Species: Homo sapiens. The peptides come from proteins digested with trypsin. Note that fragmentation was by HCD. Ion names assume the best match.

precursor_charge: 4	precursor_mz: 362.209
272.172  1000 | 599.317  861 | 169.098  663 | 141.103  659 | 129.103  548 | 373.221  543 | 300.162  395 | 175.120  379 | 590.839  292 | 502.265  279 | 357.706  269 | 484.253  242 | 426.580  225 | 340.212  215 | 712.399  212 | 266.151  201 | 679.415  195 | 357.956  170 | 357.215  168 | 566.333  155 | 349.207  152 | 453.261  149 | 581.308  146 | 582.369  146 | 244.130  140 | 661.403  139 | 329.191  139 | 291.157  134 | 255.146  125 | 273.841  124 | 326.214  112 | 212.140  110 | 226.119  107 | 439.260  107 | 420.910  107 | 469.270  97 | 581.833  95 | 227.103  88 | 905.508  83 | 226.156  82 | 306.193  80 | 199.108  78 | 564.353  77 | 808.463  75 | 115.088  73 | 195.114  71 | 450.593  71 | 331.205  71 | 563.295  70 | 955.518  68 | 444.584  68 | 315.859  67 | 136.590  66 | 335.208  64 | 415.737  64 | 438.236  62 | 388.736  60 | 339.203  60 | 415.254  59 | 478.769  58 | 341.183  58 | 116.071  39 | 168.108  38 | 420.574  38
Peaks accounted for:
y1 175.120
y2 272.172
y2²⁺ 136.590
y3 373.221
y4 502.265
y5 599.317
y5²⁺ 300.162
y6 712.399
y8 955.518
y10²⁺ 590.839
y11³⁺ 426.580
b2 169.098
b3 266.151
y2-NH3 255.146
y4-H2O 484.253
y5-H2O 581.308
y5-H2O²⁺ 291.157
y10-H2O²⁺ 581.833
b8-H2O²⁺ 415.254
a2 141.103
precursor-H2O⁴⁺ 357.706
precursor-NH3⁴⁺ 357.956
int(PP) 195.114
int(TP) 199.108
int(PK) 226.156
int(PE) 227.103
int(KD) 244.130
int(PKD) 341.183
int(DKL) 357.215
int(PPKD) 438.236
int(PPKDK) 566.333
int(PPKDKL) 679.415
Peptide candidates: {"PAPPKDKLPETPR": "99%"}
Elemental formula: C65H108N18O19; Theoretical neutral mass: 1444.8038 Da; Share of listed intensity explained: 71%; Backbone bonds with an ion: 9 of 12; Source protein: Coiled-coil domain-containing protein 92 (CCDC92, Q53HC0)